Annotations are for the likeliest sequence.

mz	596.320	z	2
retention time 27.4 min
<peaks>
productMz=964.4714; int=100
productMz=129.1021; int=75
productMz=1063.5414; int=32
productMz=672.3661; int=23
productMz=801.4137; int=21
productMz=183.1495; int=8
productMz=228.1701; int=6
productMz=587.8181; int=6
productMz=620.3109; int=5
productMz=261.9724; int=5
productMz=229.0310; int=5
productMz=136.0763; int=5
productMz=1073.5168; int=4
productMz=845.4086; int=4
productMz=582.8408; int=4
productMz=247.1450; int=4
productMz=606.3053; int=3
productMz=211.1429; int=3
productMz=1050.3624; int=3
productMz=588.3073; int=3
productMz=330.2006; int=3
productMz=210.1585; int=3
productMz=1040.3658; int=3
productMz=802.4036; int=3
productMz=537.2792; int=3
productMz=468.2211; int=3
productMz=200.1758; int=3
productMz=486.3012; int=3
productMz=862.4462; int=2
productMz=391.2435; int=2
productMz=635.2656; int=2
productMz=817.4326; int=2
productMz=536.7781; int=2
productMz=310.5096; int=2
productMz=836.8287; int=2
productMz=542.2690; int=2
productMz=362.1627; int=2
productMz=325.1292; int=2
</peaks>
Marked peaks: 330.2006 (y3) | 486.3012 (y4) | 672.3661 (y6) | 801.4137 (y7) | 964.4714 (y8) | 1063.5414 (y9) | 228.1701 (b2) | 862.4462 (b7) | 210.1585 (b2-H2O) | 211.1429 (b2-NH3) | 845.4086 (b7-NH3) | 200.1758 (a2) | 136.0763 (Imm-Y)
Best hit: KVYEGERPLT - 99%
Calculated monoisotopic mass: 1190.6295 Da
Share of listed intensity explained: 57%
Cleavages seen: 6 of 9
Protein match: Endoplasmic reticulum chaperone BiP (HSPA5, P11021)
Residues: 464-473
Species: Homo sapiens
Residues the ladder does not order: G5-E6, P8-T10

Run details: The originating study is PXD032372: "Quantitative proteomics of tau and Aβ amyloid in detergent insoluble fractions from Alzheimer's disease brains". The sample material stems from Homo sapiens. Sample details: material: frontal cortex; clinical group: Alzheimer's disease. enzyme=Lys-N. The fragmentation method was HCD, and the measurements were made on Orbitrap Eclipse.